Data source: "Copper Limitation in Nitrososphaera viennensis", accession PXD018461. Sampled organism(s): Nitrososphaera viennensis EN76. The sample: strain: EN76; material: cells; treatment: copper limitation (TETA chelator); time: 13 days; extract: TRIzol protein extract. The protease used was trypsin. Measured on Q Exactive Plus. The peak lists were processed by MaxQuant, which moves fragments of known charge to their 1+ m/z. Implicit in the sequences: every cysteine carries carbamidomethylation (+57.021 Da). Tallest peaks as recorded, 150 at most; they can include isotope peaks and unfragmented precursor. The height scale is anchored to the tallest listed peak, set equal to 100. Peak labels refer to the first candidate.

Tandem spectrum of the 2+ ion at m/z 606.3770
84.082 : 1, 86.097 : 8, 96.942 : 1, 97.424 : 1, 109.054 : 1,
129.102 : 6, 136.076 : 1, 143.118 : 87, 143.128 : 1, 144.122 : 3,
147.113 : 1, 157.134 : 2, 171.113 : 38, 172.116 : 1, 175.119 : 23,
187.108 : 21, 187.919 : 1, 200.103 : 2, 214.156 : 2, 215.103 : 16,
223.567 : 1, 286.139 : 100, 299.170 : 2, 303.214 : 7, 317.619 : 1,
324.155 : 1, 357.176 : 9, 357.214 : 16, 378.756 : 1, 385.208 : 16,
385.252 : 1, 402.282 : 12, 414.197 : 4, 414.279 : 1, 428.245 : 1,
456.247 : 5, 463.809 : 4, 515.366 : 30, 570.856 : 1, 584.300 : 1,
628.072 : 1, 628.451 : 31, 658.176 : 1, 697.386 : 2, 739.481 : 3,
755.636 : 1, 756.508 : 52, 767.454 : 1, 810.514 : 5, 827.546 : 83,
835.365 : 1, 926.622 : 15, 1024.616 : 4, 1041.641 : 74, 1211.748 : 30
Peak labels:
| m/z | ion |
|---|---|
| 175.119 | y1 +R |
| 303.214 | y2 +K |
| 402.282 | y3 +V |
| 515.366 | y4 +I |
| 628.451 | y5 +I |
| 756.508 | y6 +Q |
| 378.756 | y6²⁺ |
| 827.546 | y7 +A |
| 414.279 | y7²⁺ |
| 926.622 | y8 +V |
| 463.809 | y8²⁺ |
| 1041.641 | y9 +D |
| 570.856 | y10²⁺ +V |
| 171.113 | b2 +AV |
| 286.139 | b3 +D |
| 385.208 | b4 +V |
| 456.247 | b5 +A |
| 584.300 | b6 +Q |
| 697.386 | b7 +I |
| 385.252 | y3-NH3 |
| 739.481 | y6-NH3 |
| 810.514 | y7-NH3 |
| 1024.616 | y9-NH3 |
| 143.118 | a2 |
| 357.214 | a4 |
| 1211.748 | prec |
| 187.108 | int(VD-CO) |
| 200.103 | int(AQ) |
| 215.103 | int(VD) |
| 299.170 | int(VAQ) |
| 414.197 | int(DVAQ) |
| 84.082 | imm K-NH3 |
| 86.097 | imm L/I |
| 144.122 | a2 iso1 |
| 172.116 | b2 iso1 |
Peptide call: AVDVAQIIVKR (99%)
Modified residues: none
Chemical formula: C54H98N16O15
Theoretical neutral mass: 1210.7398 Da
Error: -0.3 ppm
Share of listed intensity explained: 95%
Bonds covered: 10 of 10
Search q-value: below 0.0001
Source protein: DNA/RNA-binding protein Alba (albA, A0A060HMU9)
Species: Nitrososphaera viennensis
Neutral mass: 1210.739 Da
Order not shown by the fragments: none